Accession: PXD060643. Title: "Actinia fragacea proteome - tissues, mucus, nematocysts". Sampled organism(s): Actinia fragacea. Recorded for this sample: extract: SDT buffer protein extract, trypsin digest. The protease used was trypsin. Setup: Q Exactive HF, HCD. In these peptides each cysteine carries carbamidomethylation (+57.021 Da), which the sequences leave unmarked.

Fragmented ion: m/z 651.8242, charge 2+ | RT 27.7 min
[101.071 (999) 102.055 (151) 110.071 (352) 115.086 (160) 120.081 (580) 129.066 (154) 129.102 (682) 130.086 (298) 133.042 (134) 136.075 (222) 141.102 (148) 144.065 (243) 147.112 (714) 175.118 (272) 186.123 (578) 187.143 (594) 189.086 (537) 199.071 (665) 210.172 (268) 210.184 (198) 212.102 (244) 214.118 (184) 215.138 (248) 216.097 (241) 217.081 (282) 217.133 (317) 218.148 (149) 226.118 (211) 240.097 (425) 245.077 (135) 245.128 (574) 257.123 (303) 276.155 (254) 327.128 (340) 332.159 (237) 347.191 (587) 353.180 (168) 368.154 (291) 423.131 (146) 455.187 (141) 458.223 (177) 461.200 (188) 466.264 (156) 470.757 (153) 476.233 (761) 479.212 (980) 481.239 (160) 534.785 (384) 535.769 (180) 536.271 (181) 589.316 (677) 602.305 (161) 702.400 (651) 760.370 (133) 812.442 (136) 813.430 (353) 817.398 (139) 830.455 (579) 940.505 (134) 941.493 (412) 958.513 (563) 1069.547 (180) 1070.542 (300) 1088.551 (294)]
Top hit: DTQQQLIEAEK
Estimated confidence: 90%
Modifications: none; Calculated mass: 1301.6463 Da; Precursor error: -9.6 ppm; Bonds covered: 9 of 10; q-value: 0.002; Source protein: Tropomyosin-like (LOC116303629, A0A6P8IPS3); Protein positions: 66-76; Precursor neutral mass: 1301.634 Da; Stretches of unproven order: D1-T2
Interpreted peaks: y1 147.112, y2 276.155, y3 347.191, y4 476.233, y5 589.316, y6 702.400, y7 830.455, y8 958.513, b2 217.081, y1-H2O 129.102, y1-NH3 130.086, y4-H2O 458.223, y7-H2O 812.442, y7-NH3 813.430, y8-H2O 940.505, y8-NH3 941.493, y8-H2O²⁺ 470.757, y9-NH3 1069.547, y9-H2O²⁺ 534.785, b2-H2O 199.071, b3-H2O 327.128, b4-H2O 455.187, a2 189.086, internal QQ 257.123, Imm-Q 101.071, Imm-E 102.055